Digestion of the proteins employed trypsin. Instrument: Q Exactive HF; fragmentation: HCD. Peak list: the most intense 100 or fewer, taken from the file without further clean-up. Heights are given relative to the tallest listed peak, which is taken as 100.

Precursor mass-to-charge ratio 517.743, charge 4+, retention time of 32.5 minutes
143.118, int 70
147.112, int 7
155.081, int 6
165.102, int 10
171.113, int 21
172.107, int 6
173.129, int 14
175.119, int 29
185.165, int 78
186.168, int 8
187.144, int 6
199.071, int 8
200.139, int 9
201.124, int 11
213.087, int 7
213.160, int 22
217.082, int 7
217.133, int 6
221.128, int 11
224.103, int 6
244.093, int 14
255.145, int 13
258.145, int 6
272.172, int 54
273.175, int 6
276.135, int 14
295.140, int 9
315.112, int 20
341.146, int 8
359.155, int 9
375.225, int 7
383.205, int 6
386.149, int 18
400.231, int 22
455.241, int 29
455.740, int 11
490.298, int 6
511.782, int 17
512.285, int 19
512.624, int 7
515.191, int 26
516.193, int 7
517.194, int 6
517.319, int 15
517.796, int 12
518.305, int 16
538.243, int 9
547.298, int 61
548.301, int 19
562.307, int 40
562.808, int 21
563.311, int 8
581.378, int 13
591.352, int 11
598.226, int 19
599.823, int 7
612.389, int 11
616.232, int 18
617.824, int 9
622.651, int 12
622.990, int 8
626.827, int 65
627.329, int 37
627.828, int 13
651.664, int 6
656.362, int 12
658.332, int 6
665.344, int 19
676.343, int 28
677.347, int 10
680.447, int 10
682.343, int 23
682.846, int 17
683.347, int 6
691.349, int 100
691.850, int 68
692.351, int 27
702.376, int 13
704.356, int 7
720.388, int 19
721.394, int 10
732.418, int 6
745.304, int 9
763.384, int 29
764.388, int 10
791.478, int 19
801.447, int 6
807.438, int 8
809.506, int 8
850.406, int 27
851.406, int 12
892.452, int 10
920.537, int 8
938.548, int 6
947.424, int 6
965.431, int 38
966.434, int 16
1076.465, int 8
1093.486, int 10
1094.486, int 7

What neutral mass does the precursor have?
Taking the proton mass 1.00728 off the m/z and then multiplying by 4 gives 2066.943 Da.

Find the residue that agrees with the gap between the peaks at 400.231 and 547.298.
The step is 147.067; phenylalanine (F) has residue mass 147.068 and matches it.

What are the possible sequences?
{"VIPGC(cam)AETFQDSSEFQPR": "99%"}

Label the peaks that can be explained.
a2 185.17
y4 547.30
y2 272.17
y8 965.43
y1 175.12
y5 676.34
y7 850.41
internal PGC(cam)AE 515.19
y3 400.23
b2 213.16
internal PGC(cam) 315.11
y4 M+1 548.30
internal PGC(cam)A 386.15
y8 M+1 966.43
y2-NH3 255.15
y7 M+1 851.41
y9 1093.49
y5 M+1 677.35
y9-H2O^2 538.24
a2 M+1 186.17
y9-NH3 1076.47
y9 M+1 1094.49
internal PGC(cam)AE M+1 516.19
y8-H2O 947.42
y5-H2O 658.33
y3-NH3 383.21
y2 M+1 273.18

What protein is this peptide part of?
12S seed storage protein CRA1 (CRA1, P15455), residues 108 to 125 (other genes whose proteins hold it: 5).

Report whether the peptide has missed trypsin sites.
No, none.

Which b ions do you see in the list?
b2.

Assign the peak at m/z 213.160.
The peak at m/z 213.160 is b2: the first 2 residues (VI), charge 1+.